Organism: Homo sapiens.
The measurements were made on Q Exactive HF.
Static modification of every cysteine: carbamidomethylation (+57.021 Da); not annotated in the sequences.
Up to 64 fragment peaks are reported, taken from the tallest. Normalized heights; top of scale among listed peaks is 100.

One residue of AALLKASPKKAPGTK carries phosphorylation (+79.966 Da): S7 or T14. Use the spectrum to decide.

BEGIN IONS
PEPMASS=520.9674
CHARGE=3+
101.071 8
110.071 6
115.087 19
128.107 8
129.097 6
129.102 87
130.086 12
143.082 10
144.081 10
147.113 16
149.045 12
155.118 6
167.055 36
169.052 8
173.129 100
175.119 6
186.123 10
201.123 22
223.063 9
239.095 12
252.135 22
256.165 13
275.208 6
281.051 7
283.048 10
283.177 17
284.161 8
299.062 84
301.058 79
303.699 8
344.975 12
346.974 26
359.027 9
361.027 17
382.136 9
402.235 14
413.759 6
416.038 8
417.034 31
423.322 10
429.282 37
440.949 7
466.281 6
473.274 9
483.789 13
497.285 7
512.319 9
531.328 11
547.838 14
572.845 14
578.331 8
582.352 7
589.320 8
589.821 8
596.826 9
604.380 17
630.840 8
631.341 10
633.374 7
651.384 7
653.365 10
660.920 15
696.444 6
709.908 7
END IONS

Putting the modification on S7 matches y4 at 402.235, y8²⁺ at 413.759 and y5 at 473.274; putting it on T14 does not. S7 bears the modification, and the peptide is AALLKAS(ph)PKKAPGTK.

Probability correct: 99%
Annotation:
115.087: a2
129.102: y1-H2O
130.086: y1-NH3
143.082: b2
147.113: y1
256.165: b3
402.235: y4
413.759: y8²⁺
473.274: y5
483.789: y10-H3PO4²⁺
497.285: y14³⁺
547.838: y11-H3PO4²⁺
596.826: y11²⁺
604.380: y12-H3PO4²⁺
653.365: y12²⁺
660.920: y13-H3PO4²⁺
696.444: y14-H3PO4²⁺
709.908: y13²⁺